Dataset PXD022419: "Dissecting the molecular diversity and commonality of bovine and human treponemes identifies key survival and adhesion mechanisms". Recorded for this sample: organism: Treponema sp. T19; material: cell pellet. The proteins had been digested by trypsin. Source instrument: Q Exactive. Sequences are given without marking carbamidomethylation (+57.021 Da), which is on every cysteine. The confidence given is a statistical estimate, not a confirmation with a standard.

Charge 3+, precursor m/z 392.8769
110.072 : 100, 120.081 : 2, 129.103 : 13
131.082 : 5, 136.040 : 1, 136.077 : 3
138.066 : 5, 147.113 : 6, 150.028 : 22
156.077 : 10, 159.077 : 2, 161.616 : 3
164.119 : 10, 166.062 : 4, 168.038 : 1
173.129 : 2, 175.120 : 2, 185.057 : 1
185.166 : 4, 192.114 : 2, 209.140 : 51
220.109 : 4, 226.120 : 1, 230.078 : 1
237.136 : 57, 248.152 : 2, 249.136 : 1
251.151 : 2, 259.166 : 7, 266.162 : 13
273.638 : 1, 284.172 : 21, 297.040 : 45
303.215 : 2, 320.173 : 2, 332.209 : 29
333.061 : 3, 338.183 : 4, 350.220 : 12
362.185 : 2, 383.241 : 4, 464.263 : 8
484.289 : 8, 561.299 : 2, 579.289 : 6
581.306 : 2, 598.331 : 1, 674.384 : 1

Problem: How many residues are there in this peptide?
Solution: Length: 10 residues.

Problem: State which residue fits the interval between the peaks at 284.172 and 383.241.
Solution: The two peaks differ by 99.069; this matches valine (V), residue mass 99.068.

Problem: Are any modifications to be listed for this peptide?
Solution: Negative.

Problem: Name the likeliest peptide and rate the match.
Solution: HVLNDNTVHK (prob. 99%)

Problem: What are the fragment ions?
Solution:
110.072: H immonium
129.103: y1-H2O
147.113: y1
209.140: a2
230.078: internal ND
237.136: b2
266.162: y2-H2O
284.172: y2
320.173: internal TVH-H2O
332.209: b3-H2O
338.183: internal TVH
350.220: b3
383.241: y3
464.263: b4
484.289: y4
579.289: b5
581.306: y5-NH3
598.331: y5

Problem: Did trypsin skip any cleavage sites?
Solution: Missed sites: 0.

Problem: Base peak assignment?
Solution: m/z 110.072: H immonium, the immonium ion of histidine.

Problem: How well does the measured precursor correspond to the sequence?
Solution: The computed m/z is 392.8755; the error is therefore +3.5 ppm.

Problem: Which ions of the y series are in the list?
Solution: y1, y2, y3, y4 and y5.